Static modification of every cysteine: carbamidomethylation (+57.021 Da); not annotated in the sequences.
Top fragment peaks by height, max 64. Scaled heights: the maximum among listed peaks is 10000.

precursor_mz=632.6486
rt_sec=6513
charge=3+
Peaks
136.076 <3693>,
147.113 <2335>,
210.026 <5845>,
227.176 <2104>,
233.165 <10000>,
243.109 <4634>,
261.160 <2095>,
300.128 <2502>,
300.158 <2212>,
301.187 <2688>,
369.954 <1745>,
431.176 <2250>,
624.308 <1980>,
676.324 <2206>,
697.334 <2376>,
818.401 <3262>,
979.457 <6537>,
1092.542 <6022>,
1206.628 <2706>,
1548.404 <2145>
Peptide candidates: {"LFNQGMILGEGNEKMSK": "high, 90%"}
Calculated mass: 1894.9281 Da; Precursor error: -2.2 ppm; Intensity explained: 63%; Cleavages seen: 5 of 16; Taxon: Staphylococcus aureus; Observed mass: 1894.924 Da
Assignments: y1 +K (147.11) | y9 (979.46) | y10 +L (1092.54) | y13²⁺ +GMI (697.33) | y15²⁺ +NQ (818.40) | b2 +LF (261.16) | a2 (233.17) | internal IL (227.18) | internal NQ (243.11) | internal LGE (300.16) | internal NQGM (431.18)

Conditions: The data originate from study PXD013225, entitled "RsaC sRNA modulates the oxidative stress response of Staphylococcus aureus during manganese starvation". Organism of origin: Staphylococcus aureus. Conditions of this sample: material: cytoplasmic proteins; method: label-free nanoLC-MS/MS. The protease used was trypsin.